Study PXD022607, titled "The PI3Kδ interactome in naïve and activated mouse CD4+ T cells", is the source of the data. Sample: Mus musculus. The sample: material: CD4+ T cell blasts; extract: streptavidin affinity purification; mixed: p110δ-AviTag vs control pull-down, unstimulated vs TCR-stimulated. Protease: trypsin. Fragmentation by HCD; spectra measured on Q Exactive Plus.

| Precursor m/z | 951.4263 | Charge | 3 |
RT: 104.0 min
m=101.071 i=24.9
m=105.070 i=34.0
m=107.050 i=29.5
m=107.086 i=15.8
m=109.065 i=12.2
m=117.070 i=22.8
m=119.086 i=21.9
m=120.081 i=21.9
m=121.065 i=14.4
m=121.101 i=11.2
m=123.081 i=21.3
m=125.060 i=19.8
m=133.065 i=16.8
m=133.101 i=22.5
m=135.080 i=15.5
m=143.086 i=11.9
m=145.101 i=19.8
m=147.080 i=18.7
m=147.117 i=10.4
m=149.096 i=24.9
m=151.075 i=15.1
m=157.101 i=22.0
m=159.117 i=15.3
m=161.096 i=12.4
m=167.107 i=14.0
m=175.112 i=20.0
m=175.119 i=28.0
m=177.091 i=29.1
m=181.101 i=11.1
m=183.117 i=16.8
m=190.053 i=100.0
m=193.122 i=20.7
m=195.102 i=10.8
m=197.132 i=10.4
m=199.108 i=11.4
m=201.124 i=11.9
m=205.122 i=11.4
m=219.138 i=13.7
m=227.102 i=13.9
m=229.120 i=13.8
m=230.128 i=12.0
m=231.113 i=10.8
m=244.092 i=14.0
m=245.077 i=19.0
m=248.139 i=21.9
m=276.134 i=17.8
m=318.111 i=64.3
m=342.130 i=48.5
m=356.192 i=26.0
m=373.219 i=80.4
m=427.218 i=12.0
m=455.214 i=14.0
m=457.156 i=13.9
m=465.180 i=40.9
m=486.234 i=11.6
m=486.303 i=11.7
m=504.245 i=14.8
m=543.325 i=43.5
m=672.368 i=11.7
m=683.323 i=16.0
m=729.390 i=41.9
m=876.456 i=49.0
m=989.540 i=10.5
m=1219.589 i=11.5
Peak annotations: 175.119 y1, 373.219 y3, 486.303 y4, 543.325 y5, 672.368 y6, 729.390 y7, 876.456 y8, 989.540 y9, 1219.589 y11, 190.053 b1, 318.111 b2, 465.180 b3, 356.192 y3-NH3, 244.092 internal GEG, 342.130 internal DPE, 455.214 internal LDPE, 457.156 internal DPED, 504.245 internal QFLD, 683.323 internal PEDLLD, 101.071 imm. Q, 120.081 imm. F
Rank 1: [Acetyl]-M[Oxidation]QFLDPEDLLDEEDDIFGEGLPTR
Match probability: 99%
PTMs: acetylation on the N-terminus and oxidation on M1
Chemical formula: C124H186N28O47S
Measured neutral mass: 2851.257 Da
Order taken from the database: L4-E13, P22-T23